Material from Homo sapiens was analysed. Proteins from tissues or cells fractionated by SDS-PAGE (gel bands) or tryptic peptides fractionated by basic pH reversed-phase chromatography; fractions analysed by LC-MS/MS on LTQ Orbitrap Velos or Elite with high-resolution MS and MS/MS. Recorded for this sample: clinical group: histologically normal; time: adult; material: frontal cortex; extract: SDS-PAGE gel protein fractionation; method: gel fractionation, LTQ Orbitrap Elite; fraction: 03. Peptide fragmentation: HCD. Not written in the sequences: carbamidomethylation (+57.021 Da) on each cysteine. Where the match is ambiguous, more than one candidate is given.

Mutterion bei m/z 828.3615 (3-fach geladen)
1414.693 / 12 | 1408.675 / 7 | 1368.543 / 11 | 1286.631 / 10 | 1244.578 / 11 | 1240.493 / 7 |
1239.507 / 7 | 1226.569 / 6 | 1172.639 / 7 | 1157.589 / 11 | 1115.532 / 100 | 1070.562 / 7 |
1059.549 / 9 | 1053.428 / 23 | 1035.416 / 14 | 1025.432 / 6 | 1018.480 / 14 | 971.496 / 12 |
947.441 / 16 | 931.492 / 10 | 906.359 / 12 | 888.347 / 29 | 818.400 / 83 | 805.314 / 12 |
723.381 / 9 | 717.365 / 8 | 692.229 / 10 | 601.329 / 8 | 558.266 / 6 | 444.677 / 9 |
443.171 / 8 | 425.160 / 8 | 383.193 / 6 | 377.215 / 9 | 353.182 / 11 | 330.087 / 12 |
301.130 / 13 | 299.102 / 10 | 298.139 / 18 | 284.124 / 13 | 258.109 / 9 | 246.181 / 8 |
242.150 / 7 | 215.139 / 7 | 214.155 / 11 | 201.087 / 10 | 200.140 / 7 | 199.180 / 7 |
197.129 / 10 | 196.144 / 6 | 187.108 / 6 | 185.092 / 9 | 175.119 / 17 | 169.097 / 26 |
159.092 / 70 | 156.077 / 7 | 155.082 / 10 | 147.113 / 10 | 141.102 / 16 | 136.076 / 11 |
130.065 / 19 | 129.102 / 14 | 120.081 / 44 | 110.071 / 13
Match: HYCACLTFWEPAEPSQETTR
Chance of being right: 0.99
Explained intensity: 69% | Backbone bonds with an ion: 12 of 19 | Observed mass: 2482.063 Da
Assigned peaks: 175.12 [y1 +R] | 377.22 [y3 +TT] | 818.40 [y7] | 947.44 [y8 +E] | 1018.48 [y9 +A] | 1115.53 [y10 +P] | 558.27 [y10(2+)] | 1244.58 [y11 +E] | 301.13 [b2 +HY] | 692.23 [b5 +CAC] | 805.31 [b6 +L] | 906.36 [b7 +T] | 1053.43 [b8 +F] | 1239.51 [b9 +W] | 1368.54 [b10 +E] | 1226.57 [y11-H2O] | 888.35 [b7-H2O] | 444.68 [b7-H2O(2+)] | 1035.42 [b8-H2O] | 1025.43 [a8] | 141.10 [int PA-CO] | 169.10 [int PA] | 185.09 [int PS] | 197.13 [int LT-H2O] | 201.09 [int AE] | 215.14 [int LT] | 258.11 [int QE] | 298.14 [int EPA] | 110.07 [H immonium] | 120.08 [F immonium] | 136.08 [Y immonium] | 159.09 [W immonium]